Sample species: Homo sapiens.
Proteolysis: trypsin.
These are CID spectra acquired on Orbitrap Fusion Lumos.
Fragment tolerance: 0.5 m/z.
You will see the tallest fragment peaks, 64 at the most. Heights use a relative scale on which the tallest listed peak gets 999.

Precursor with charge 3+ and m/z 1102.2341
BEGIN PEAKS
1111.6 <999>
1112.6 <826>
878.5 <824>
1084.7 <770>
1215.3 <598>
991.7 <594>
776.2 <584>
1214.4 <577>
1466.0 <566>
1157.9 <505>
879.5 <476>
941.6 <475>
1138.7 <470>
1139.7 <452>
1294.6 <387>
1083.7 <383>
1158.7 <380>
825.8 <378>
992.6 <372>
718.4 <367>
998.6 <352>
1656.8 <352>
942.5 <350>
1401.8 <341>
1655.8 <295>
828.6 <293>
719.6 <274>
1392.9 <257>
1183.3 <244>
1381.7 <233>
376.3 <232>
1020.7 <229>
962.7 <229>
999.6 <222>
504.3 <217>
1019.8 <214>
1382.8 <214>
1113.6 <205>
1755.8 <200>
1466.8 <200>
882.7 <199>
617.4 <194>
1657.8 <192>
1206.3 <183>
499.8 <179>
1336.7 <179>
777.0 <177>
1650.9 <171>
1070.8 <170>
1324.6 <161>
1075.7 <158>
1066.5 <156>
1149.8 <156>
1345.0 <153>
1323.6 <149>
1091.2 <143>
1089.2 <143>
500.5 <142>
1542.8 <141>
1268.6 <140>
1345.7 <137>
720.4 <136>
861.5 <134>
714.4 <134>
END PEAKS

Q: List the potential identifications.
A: (tmt)-EHAFNIGLPDNIVNC(cam)NEFLC(cam)TLQK(tmt)
Certainty: 0.99

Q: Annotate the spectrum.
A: 376.3 y1; 499.8 b7++; 504.3 y2; 617.4 y3; 714.4 b4; 718.4 y4; 776.2 b12++; 825.8 b13++; 828.6 y11++ or b5; 861.5 y5-NH3; 878.5 y5; 879.5 y5 M+1; 882.7 b14++; 941.6 b6; 942.5 b6 M+1; 962.7 b15++; 991.7 y6 or y14++; 998.6 b7; 999.6 b7 M+1; 1019.8 b16++; 1111.6 b8; 1112.6 b8 M+1; 1138.7 y7; 1157.9 b18++; 1214.4 b19++; 1323.6 b10; 1345.0 b21++; 1381.7 y9; 1382.8 y9 M+1; 1655.8 y11; 1656.8 y11 M+1

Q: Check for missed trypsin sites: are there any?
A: None present.

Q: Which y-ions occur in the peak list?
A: y1, y2, y3, y4, y5, y7, y9 and y11.

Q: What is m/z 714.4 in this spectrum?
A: The ion b4 accounts for m/z 714.4: the first 4 residues (EHAF), charge 1+.